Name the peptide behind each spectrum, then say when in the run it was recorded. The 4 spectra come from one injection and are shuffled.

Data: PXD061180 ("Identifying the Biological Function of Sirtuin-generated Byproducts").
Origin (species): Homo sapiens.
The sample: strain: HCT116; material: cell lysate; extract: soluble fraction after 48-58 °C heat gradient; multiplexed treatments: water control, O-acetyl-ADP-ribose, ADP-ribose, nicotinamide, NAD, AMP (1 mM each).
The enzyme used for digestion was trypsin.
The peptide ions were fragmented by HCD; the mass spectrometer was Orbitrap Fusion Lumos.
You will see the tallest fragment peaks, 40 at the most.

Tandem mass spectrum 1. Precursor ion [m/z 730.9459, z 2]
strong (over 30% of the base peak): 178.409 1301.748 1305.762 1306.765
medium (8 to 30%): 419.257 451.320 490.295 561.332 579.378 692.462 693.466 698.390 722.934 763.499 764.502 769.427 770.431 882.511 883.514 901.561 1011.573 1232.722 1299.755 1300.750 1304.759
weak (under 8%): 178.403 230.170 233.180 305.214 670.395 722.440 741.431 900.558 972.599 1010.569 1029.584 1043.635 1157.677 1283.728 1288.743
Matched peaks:
mz,ion
305.214,tag ion
419.257,b1
451.320,y1
490.295,b2
561.332,b3
579.378,y2
670.395,a4
692.462,y3
698.390,b4
741.431,a5
763.499,y4
769.427,b5
882.511,b6
900.558,y5
1010.569,b7
Candidates:
1. [+304.2071]-NAAHAIQK[+304.2071]	very high, 99%
Elution time: 10.6 minutes

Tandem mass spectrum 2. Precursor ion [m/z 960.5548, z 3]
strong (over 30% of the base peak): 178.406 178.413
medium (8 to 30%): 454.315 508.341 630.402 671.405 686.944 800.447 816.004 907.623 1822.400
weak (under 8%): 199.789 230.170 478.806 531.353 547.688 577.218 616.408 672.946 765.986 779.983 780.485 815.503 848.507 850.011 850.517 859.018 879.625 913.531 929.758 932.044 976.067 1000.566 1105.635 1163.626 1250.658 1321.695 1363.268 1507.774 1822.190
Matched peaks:
mz,ion
454.315,b3^2
508.341,y2
531.353,b5^2
630.402,b7^2
671.405,y3
686.944,b8^2
779.983,b9^2
780.485,b9^2 isotope
800.447,y4
815.503,b10^2
816.004,b10^2 isotope
850.011,b11-H2O^2
850.517,b11-H2O^2 isotope
859.018,b11^2
879.625,a3
907.623,b3
913.531,y5
932.044,b12-NH3^2
1000.566,y6
1163.626,y7
1250.658,y8
1321.695,y9
1507.774,y10
Candidates:
1. [+304.2071]-GK[+304.2071]LPGPTLWASYSLEYGK[+304.2071]	very high, 99%
Elution time: 83.5 minutes

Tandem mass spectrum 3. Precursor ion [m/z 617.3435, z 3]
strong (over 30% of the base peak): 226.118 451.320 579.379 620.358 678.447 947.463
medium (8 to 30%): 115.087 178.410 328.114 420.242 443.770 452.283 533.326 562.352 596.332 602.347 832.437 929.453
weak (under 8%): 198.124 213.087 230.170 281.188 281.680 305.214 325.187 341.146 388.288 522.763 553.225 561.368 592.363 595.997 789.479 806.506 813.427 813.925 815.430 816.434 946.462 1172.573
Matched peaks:
mz,ion
198.124,int(PQ-CO)
213.087,int(PD)
226.118,int(PQ)
281.680,y2-NH3^2
305.214,tag ion
325.187,int(PQV)
328.114,int(PDD)
341.146,int(DPQ)
420.242,b1
443.770,y5-NH3^2
451.320,y1
452.283,y5^2
533.326,b2
553.225,int(PDDPQ)
561.368,y2-H2O
562.352,y2-NH3
579.379,y2
592.363,a3
602.347,b3-H2O
620.358,b3
678.447,y3
789.479,y4-NH3
806.506,y4
832.437,b5
929.453,b6-H2O
947.463,b6
1172.573,b8
Candidates:
1. [+304.2071]-DLSPDDPQVQK[+304.2071]	very high, 99%
Elution time: 21.0 minutes

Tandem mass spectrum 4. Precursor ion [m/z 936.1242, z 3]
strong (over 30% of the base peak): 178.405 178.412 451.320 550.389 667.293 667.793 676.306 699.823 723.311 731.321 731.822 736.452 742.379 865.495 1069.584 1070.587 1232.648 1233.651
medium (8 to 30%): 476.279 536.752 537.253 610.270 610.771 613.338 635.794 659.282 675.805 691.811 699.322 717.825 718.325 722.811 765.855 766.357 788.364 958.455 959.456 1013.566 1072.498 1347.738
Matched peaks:
mz,ion
451.320,y1
476.279,b2
536.752,b7^2
537.253,b7^2 isotope
550.389,y2
610.270,b8^2
610.771,b8^2 isotope
613.338,b3
667.293,b9^2
722.811,b10-NH3^2
723.311,b10-NH3^2 isotope
731.321,b10^2
736.452,y4
742.379,b4
865.495,y5
958.455,b6
959.456,b6 isotope
1069.584,y7
1070.587,y7 isotope
1072.498,b7
1232.648,y8
1233.651,y8 isotope
Candidates:
1. [+304.2071]-GNHETDNM[+15.9949]NQIYGFEGEVK[+304.2071]	very high, 99%
Elution time: 26.4 minutes